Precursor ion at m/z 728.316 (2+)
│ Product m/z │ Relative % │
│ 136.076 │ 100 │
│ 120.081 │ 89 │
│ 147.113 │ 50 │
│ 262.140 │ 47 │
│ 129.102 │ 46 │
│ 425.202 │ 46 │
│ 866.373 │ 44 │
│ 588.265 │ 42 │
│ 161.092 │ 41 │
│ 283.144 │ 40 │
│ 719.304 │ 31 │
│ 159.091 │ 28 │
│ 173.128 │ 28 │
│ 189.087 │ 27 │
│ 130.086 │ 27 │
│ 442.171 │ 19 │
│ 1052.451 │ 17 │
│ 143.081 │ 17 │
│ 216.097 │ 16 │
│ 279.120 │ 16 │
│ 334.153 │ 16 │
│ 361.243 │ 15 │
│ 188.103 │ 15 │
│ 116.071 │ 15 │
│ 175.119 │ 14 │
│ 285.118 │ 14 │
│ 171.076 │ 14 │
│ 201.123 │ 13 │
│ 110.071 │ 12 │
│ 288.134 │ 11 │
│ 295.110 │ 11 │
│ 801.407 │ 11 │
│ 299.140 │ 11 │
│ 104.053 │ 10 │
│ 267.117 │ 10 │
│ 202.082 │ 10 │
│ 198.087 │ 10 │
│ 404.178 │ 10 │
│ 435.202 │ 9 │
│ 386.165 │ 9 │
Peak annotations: Imm-Y (136.08); Imm-F (120.08); y1 (147.11); y2 (262.14); y1-H2O (129.10); y3 (425.20); y6 (866.37); y4 (588.27); a2 (161.09); y5 (719.30); Imm-W (159.09); b2 (189.09); y1-NH3 (130.09); y7 (1052.45); NT internal (216.10); WF internal (334.15); NT-CO internal (188.10); b3-H2O (285.12); b2-H2O (171.08); TW internal (288.13); MY internal (295.11); Imm-M (104.05); MY-CO internal (267.12); SN internal (202.08); NT-H2O internal (198.09); b4 (404.18); TWF internal (435.20); b4-H2O (386.17)
Top hit: TSNTWFMYYDK (high)
PTMs: none
Formula: C68H90N14O20S
Monoisotopic mass: 1454.6177 Da
Intensity explained: 79%
Bonds covered: 8 of 10
Neutral mass: 1454.617 Da
Termini: one end was not made by the enzyme

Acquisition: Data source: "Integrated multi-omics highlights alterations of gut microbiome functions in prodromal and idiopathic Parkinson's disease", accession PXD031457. Conditions of this sample: organism: human gut metagenome; material: feces. Digested with trypsin. The spectra were recorded on Q Exactive HF.